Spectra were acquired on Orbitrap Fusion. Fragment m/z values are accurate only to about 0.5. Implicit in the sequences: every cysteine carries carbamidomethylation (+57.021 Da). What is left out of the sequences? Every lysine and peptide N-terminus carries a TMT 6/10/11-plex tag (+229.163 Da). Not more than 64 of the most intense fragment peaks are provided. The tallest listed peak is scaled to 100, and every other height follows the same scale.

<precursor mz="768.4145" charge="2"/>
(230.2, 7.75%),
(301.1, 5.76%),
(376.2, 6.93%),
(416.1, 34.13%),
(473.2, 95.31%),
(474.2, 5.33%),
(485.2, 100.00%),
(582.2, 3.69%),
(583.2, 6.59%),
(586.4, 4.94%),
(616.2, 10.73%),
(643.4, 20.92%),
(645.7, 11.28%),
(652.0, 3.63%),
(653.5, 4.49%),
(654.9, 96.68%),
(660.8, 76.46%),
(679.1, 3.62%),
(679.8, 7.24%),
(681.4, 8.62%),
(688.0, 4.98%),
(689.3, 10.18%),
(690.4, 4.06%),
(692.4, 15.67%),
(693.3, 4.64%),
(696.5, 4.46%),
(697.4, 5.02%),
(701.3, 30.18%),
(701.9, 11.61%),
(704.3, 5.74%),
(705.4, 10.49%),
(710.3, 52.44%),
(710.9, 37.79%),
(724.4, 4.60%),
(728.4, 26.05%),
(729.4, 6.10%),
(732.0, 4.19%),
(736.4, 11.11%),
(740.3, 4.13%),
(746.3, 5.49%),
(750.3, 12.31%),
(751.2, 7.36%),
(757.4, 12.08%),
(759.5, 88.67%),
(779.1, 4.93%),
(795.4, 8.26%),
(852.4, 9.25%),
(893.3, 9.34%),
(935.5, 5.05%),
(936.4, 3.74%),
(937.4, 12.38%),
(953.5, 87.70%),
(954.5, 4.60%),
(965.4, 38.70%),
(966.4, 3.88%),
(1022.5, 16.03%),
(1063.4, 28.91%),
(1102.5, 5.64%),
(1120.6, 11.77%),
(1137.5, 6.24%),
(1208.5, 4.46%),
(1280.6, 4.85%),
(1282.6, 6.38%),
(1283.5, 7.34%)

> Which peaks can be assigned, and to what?
y1 +K 376.2; y2 +P 473.2; y3 +L 586.4; y4 +G 643.4; y5 +N 757.4; y7 +PV 953.5; y8 +S(ph) 1120.6; b1 +A 301.1; b2 +D 416.1; b3 +S(ph) 583.2; b6 +PVN 893.3; b8 +GL 1063.4; y5-NH3 740.3; y8-H3PO4 1022.5; y8-H2O 1102.5; y9-H3PO4 1137.5; b3-H3PO4 485.2; b4-H3PO4 582.2; b5-H3PO4 681.4; b6-H3PO4 795.4; b7-H3PO4 852.4; b8-H3PO4 965.4; precursor-H2O²⁺ 759.5; y2 M+1 474.2; y7 M+1 954.5; b8-H3PO4 M+1 966.4

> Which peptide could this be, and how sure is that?
ADS(ph)PVNGLPK (almost certain, 99%)

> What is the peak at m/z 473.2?
For m/z 473.2, the assignment is y2: the last 2 residues (PK), charge 1+.

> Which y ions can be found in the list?
y1, y2, y3, y4, y5, y7 and y8.